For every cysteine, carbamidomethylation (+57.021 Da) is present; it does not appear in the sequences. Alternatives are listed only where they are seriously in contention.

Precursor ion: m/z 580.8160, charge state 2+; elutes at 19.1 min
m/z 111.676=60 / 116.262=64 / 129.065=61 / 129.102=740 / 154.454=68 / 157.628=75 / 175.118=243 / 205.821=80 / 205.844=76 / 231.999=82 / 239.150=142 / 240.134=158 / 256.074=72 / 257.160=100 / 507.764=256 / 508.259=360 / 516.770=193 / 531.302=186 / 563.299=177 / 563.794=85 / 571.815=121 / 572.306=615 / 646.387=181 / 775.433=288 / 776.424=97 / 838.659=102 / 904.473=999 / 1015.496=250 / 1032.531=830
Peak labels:
175.118 → y1
646.387 → y5
775.433 → y6
904.473 → y7
1032.531 → y8
516.770 → y8²⁺
257.160 → b2
1015.496 → y8-NH3
507.764 → y8-H2O²⁺
508.259 → y8-NH3²⁺
239.150 → b2-H2O
240.134 → b2-NH3
571.815 → precursor-H2O²⁺
572.306 → precursor-NH3²⁺
Best hit: KQEEELTKR
Confidence in the match: high
Monoisotopic mass: 1159.6197 Da
Mass error: -1.9 ppm
Share of listed intensity explained: 70%
Protein's organism: Homo sapiens
Stretches of unproven order: E5-K8

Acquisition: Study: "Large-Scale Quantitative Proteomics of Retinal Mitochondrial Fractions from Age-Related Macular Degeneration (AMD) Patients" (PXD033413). Taxon: Homo sapiens. Digestion: trypsin. Source instrument: Orbitrap Fusion Lumos.